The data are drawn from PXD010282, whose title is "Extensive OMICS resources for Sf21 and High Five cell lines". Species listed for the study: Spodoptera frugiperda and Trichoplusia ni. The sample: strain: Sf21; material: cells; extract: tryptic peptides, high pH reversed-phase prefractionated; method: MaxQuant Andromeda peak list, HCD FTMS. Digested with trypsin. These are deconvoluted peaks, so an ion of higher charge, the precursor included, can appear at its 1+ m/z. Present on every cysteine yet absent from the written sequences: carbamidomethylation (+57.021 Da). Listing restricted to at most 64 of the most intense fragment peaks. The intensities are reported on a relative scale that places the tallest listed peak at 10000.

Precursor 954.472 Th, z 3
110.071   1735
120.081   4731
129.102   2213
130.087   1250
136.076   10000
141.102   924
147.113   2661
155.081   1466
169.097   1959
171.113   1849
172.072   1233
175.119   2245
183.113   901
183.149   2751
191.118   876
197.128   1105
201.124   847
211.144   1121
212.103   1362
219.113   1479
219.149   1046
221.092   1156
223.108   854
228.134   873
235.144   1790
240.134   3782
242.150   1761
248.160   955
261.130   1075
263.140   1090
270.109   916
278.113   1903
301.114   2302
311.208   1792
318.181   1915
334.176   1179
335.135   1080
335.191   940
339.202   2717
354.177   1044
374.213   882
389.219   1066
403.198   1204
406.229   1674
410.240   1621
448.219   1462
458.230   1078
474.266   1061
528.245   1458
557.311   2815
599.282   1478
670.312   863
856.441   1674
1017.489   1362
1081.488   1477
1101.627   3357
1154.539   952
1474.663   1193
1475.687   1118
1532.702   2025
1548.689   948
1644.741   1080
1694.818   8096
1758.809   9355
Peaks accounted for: y_1 = 147.11, y_2 = 248.16, y_3 = 335.19, y_4 = 406.23, y_10 = 1081.49, y_16 = 1758.81, b_2 = 171.11, b_3 = 334.18, b_4 = 448.22, y_1-H2O = 129.10, y_1-NH3 = 130.09, y_10-CH4SO = 1017.49, y_11-CH4SO = 1154.54, y_15-NH3 = 1644.74, y_16-CH4SO = 1694.82, b_5-NH3 = 528.25, b_6-NH3 = 599.28, PAA internal = 240.13, AAV internal = 242.15, VAF internal = 318.18, GYN internal = 335.14, PAAV internal = 339.20, NPAA internal = 354.18, AVAF internal = 389.22, PAAVA internal = 410.24, PAAVAF internal = 557.31, imm H = 110.07, imm F = 120.08, imm Y = 136.08
Sequence: IGYNPAAVAFVPISGWHGDNM(ox)LEASTK
Confidence: probable, 90%
Lower-ranked matches: none
Modified residues: oxidation on M21 | Formula: C129H193N33O39S | Intensity explained: 60% | Bond coverage: 9 of 26 | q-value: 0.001 | Measured neutral mass: 2860.394 Da | Order taken from the database: I1-G2, P5-V11, P12-H17, G18-E23